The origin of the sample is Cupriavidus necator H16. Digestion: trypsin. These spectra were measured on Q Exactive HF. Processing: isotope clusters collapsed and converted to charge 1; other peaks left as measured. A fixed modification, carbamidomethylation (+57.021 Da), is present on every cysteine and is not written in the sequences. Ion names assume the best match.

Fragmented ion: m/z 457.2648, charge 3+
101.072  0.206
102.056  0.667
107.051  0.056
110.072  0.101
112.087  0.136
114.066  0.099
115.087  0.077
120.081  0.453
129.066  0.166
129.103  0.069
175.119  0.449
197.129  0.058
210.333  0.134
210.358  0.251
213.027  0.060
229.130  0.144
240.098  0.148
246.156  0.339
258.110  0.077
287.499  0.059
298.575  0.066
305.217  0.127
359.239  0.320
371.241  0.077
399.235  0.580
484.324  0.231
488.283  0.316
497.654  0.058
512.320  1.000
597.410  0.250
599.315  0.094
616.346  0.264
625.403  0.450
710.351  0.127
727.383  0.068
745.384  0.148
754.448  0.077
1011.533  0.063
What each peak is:
175.119	y1
246.156	y2
359.239	y3
488.283	y4
616.346	y5
745.384	y6
399.235	b3
512.320	b4
625.403	b5
754.448	b6
229.130	y2-NH3
599.315	y5-NH3
727.383	y6-H2O
371.241	a3
484.324	a4
597.410	a5
240.098	int EQ-H2O
258.110	int EQ
101.072	imm(Q)
102.056	imm(E)
112.087	imm(R-NH3)
Leading candidate: RLELIEQEIAR, probability 99%
Elemental formula: C59H104N18O19; Theoretical neutral mass: 1368.7725 Da; Mass error: +0.0 ppm; Explained intensity: 75%; Bond coverage: 8 of 10; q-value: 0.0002; Protein match: Chaperone protein ClpB (clpB1, Q0K9H5); Location: 439-449; Observed mass: 1368.773 Da